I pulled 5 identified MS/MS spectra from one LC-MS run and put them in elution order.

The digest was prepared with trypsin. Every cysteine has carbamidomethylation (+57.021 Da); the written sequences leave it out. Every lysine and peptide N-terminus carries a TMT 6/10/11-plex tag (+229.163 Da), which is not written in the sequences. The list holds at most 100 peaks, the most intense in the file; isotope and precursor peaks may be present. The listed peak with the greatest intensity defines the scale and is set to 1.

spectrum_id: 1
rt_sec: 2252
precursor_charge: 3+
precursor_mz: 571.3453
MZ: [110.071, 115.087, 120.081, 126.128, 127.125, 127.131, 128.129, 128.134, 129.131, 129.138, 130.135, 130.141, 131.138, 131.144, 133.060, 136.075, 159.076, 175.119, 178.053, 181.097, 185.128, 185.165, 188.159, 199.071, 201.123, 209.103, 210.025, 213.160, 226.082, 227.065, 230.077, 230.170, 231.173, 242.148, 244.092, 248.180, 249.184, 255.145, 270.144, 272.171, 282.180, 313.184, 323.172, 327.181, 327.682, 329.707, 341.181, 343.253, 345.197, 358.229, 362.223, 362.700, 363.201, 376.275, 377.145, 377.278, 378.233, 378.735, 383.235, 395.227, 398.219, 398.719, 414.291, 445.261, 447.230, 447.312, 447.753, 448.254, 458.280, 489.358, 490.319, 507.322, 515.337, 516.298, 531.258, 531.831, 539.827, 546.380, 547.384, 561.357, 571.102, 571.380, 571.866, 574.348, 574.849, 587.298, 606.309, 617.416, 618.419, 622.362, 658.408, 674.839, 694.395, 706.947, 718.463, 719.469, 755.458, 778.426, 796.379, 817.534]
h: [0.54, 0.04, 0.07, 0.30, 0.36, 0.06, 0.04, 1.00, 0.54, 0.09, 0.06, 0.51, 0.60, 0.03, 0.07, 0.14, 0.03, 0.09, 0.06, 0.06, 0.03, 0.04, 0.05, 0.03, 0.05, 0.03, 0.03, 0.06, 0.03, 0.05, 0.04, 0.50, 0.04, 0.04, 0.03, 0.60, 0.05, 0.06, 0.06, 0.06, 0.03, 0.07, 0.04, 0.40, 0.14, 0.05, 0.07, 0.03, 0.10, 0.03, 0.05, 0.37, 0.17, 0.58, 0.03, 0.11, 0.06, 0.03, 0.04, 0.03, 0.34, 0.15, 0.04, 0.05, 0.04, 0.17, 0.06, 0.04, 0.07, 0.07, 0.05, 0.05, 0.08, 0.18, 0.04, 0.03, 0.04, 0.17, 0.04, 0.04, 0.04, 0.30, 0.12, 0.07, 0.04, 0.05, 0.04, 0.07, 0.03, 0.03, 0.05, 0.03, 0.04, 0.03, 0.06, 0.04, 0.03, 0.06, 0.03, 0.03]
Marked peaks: 376.275 is y1; 447.312 is y2; 546.380 is y3; 617.416 is y4; 718.463 is y5; 817.534 is y6; 445.261 is b3; 516.298 is b4; 327.181 is b5 2+; 362.700 is b6 2+; 398.219 is b7 2+; 447.753 is b8 2+; 242.148 is AAV internal; 110.071 is immonium H; 230.170 is whole tag; 126.128 is reporter ion; 127.125 is reporter ion; 127.131 is reporter ion; 128.129 is reporter ion; 128.134 is reporter ion; 129.131 is reporter ion; 129.138 is reporter ion; 130.135 is reporter ion; 130.141 is reporter ion; 131.138 is reporter ion; 131.144 is reporter ion; 231.173 is whole tag isotope; 327.682 is b5 2+ isotope; 363.201 is b6 2+ isotope; 377.278 is y1 isotope; 398.719 is b7 2+ isotope; 448.254 is b8 2+ isotope; 547.384 is y3 isotope; 618.419 is y4 isotope; 719.469 is y5 isotope
Suggested sequence: TGGAHAAVVTAVAK at M+1, probable
Modified residues: only the fixed ones
Calculated mass: 1710.0194 Da
Residues the ladder does not order: T1-G3

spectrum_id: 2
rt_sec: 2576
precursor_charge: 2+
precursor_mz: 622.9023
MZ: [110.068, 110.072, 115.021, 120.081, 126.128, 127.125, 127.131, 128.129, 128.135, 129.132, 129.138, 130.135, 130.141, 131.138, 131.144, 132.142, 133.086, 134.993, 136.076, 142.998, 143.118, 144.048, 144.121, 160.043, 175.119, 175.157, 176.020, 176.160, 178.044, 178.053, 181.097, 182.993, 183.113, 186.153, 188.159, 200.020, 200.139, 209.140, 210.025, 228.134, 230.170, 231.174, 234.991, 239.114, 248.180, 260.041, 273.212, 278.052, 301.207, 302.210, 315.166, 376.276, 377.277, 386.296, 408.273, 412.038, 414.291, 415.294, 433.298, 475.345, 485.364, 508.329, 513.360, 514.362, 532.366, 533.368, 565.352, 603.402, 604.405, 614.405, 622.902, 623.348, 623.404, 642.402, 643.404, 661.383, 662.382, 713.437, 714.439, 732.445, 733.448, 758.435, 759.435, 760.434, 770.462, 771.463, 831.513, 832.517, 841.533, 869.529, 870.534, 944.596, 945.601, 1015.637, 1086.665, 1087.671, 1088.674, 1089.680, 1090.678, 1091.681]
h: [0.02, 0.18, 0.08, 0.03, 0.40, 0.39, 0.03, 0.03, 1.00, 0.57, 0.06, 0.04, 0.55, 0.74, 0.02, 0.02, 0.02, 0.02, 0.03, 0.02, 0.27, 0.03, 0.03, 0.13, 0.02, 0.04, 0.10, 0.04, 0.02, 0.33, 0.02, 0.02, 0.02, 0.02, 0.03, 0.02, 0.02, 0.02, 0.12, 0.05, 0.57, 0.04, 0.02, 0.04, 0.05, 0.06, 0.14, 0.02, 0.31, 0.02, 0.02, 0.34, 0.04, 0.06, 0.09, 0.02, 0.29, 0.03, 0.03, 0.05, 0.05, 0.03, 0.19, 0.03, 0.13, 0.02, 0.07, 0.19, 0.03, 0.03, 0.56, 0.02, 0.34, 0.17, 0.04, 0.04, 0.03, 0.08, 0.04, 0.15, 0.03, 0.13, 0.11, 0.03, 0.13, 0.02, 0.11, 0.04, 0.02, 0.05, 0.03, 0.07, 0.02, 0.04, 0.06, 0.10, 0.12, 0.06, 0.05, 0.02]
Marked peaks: 376.276 is y1; 475.345 is y2; 532.366 is y3; 603.402 is y4; 732.445 is y5; 831.513 is y6; 944.596 is y7; 301.207 is b1; 414.291 is b2; 513.360 is b3; 642.402 is b4; 713.437 is b5; 770.462 is b6; 869.529 is b7; 273.212 is a1; 386.296 is a2; 485.364 is a3; 614.405 is a4; 841.533 is a7; 622.902 is precursor 2+; 228.134 is AGV internal; 230.170 is whole tag; 126.128 is reporter ion; 127.125 is reporter ion; 127.131 is reporter ion; 128.129 is reporter ion; 128.135 is reporter ion; 129.132 is reporter ion; 129.138 is reporter ion; 130.135 is reporter ion; 130.141 is reporter ion; 131.138 is reporter ion; 131.144 is reporter ion; 132.142 is reporter ion isotope; 231.174 is whole tag isotope; 302.210 is b1 isotope; 377.277 is y1 isotope; 415.294 is b2 isotope; 514.362 is b3 isotope; 533.368 is y3 isotope; 604.405 is y4 isotope; 623.404 is precursor 2+ isotope; 643.404 is b4 isotope; 714.439 is b5 isotope; 733.448 is y5 isotope; 771.463 is b6 isotope; 832.517 is y6 isotope; 870.534 is b7 isotope; 945.601 is y7 isotope
Suggested sequence: ALVEAGVK, secure
Modified residues: only the fixed ones
Calculated mass: 1243.7906 Da
Mass error: -0.4 ppm
Residues the ladder does not order: none

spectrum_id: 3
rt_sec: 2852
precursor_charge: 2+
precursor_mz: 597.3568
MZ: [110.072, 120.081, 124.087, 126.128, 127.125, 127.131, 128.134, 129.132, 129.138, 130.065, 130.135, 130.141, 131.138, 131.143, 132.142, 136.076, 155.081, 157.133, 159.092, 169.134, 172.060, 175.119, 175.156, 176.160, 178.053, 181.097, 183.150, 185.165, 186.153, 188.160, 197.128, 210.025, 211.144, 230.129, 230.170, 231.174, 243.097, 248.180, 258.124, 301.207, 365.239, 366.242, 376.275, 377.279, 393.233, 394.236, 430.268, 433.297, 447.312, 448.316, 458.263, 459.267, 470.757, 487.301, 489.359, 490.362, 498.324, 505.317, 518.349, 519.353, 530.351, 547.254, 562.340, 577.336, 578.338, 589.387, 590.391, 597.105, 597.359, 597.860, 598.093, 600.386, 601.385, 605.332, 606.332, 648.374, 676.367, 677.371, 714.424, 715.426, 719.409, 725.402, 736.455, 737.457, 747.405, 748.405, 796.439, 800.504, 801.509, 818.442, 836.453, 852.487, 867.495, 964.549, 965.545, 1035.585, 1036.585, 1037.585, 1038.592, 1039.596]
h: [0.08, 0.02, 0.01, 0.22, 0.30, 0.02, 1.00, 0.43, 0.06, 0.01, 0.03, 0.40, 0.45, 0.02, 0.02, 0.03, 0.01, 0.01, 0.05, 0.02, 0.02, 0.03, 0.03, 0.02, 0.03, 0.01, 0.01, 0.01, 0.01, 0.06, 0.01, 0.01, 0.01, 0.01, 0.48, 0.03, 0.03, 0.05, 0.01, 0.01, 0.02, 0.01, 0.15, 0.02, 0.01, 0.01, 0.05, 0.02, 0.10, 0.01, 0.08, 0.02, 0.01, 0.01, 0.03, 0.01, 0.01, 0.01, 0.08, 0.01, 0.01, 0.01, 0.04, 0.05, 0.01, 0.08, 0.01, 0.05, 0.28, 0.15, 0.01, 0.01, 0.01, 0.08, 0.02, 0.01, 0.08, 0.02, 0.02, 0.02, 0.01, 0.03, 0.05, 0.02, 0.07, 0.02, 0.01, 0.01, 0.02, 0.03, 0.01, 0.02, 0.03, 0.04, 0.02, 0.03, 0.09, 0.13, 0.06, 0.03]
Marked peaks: 376.275 is y1; 447.312 is y2; 518.349 is y3; 589.387 is y4; 736.455 is y5; 867.495 is y6; 458.263 is b2; 605.332 is b3; 676.367 is b4; 747.405 is b5; 818.442 is b6; 430.268 is a2; 577.336 is a3; 648.374 is a4; 719.409 is a5; 597.359 is precursor 2+; 120.081 is immonium F; 230.170 is whole tag; 126.128 is reporter ion; 127.125 is reporter ion; 127.131 is reporter ion; 128.134 is reporter ion; 129.132 is reporter ion; 129.138 is reporter ion; 130.135 is reporter ion; 130.141 is reporter ion; 131.138 is reporter ion; 131.143 is reporter ion; 132.142 is reporter ion isotope; 231.174 is whole tag isotope; 377.279 is y1 isotope; 448.316 is y2 isotope; 459.267 is b2 isotope; 519.353 is y3 isotope; 578.338 is a3 isotope; 590.391 is y4 isotope; 597.860 is precursor 2+ isotope; 606.332 is b3 isotope; 677.371 is b4 isotope; 737.457 is y5 isotope; 748.405 is b5 isotope
Suggested sequence: PMFAAAK, secure
Modified residues: only the fixed ones
Calculated mass: 1192.7044 Da
Mass error: -4.5 ppm
Residues the ladder does not order: none

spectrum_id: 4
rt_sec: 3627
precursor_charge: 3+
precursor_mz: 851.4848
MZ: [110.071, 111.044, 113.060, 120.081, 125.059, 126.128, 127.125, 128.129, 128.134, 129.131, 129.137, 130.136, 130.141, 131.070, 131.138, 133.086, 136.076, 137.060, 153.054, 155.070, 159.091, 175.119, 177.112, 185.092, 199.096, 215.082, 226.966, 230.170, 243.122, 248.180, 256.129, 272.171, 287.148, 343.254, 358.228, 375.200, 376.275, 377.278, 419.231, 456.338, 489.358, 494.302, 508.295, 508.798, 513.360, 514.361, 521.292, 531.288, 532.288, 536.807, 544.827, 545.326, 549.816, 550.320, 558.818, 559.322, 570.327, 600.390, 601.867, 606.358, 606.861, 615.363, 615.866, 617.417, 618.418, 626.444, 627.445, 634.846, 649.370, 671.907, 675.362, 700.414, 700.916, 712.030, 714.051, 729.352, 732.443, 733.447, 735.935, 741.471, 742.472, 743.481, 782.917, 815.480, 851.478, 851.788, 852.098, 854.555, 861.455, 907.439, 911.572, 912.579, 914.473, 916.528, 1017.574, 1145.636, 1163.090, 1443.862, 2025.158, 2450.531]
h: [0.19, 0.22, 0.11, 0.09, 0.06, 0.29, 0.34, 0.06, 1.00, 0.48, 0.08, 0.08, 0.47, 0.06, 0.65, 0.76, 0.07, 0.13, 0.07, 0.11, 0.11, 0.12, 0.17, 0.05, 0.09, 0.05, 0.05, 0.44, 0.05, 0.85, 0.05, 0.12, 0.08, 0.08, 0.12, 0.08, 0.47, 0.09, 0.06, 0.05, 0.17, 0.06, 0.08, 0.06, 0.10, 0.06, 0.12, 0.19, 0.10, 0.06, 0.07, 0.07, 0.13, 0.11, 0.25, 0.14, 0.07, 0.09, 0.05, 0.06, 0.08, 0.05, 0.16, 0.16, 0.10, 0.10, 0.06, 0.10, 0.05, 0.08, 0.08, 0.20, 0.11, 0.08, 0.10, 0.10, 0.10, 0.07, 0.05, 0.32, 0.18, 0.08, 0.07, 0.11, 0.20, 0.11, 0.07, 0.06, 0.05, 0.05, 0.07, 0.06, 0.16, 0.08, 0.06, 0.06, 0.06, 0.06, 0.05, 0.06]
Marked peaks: 376.275 is y1; 489.358 is y2; 617.417 is y3; 732.443 is y4; 508.295 is b7 2+; 558.818 is b8 2+; 615.363 is b9 2+; 671.907 is b10 2+; 700.414 is b11 2+; 735.935 is b12 2+; 600.390 is y3-NH3; 815.480 is y5-CH4SO; 916.528 is y6-CH4SO; 1017.574 is y7-CH4SO; 1145.636 is y9-CH4SO; 549.816 is b8-H2O 2+; 606.358 is b9-H2O 2+; 120.081 is immonium F; 230.170 is whole tag; 126.128 is reporter ion; 127.125 is reporter ion; 128.129 is reporter ion; 128.134 is reporter ion; 129.131 is reporter ion; 129.137 is reporter ion; 130.136 is reporter ion; 130.141 is reporter ion; 131.138 is reporter ion; 377.278 is y1 isotope; 508.798 is b7 2+ isotope; 550.320 is b8-H2O 2+ isotope; 559.322 is b8 2+ isotope; 606.861 is b9-H2O 2+ isotope; 615.866 is b9 2+ isotope; 618.418 is y3 isotope; 700.916 is b11 2+ isotope; 733.447 is y4 isotope
Suggested sequence: RQPFVASTLLGATTM[Oxidation]DQLK at M+1, secure
Modified residues: oxidation on M15
Calculated mass: 2550.4245 Da
Residues the ladder does not order: R1-S7, T13-M15

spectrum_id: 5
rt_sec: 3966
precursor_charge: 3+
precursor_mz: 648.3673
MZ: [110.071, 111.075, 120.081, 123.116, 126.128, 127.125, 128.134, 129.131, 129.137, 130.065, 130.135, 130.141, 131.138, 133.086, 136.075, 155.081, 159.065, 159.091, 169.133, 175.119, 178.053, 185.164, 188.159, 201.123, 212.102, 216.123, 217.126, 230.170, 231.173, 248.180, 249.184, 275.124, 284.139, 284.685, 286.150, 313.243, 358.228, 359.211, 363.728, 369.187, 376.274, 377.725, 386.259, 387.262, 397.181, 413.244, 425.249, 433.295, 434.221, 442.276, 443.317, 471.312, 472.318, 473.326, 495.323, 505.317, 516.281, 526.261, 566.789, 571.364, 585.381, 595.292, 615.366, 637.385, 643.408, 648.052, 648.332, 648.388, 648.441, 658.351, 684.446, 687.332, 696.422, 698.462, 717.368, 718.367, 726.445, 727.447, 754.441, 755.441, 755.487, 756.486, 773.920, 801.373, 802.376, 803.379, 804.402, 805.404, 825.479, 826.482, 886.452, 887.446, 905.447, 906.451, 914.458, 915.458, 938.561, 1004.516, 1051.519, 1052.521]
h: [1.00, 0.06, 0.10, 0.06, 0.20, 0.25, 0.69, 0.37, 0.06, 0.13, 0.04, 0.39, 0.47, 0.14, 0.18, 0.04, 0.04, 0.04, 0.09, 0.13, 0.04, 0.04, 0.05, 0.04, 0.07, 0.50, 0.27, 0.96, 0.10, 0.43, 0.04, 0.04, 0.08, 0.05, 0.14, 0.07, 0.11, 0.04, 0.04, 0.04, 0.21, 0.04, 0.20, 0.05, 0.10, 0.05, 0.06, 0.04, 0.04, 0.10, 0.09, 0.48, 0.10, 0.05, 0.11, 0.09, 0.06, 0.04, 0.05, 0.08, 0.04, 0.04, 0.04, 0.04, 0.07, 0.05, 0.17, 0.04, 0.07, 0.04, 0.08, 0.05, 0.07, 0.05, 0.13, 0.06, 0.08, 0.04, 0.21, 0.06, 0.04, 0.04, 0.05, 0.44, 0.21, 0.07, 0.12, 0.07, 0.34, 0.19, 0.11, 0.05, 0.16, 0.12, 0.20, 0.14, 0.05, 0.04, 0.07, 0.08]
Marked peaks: 175.119 is y1; 442.276 is y4; 717.368 is y7; 804.402 is y8; 905.447 is y9; 1004.516 is y10; 358.228 is b2; 471.312 is b3; 754.441 is b5; 825.479 is b6; 938.561 is b7; 425.249 is y4-NH3; 443.317 is a3; 726.445 is a5; 159.091 is immonium W; 230.170 is whole tag; 126.128 is reporter ion; 127.125 is reporter ion; 128.134 is reporter ion; 129.131 is reporter ion; 129.137 is reporter ion; 130.135 is reporter ion; 130.141 is reporter ion; 131.138 is reporter ion; 231.173 is whole tag isotope; 472.318 is b3 isotope; 473.326 is b3 2nd isotope; 718.367 is y7 isotope; 727.447 is a5 isotope; 755.441 is b5 isotope; 805.404 is y8 isotope; 826.482 is b6 isotope; 906.451 is y9 isotope
Suggested sequence: AGIPWAIVTSGSMPVAR at M+1, secure
Modified residues: only the fixed ones
Calculated mass: 1941.0709 Da
Residues the ladder does not order: A1-G2, P4-W5, G11-M13, P14-A16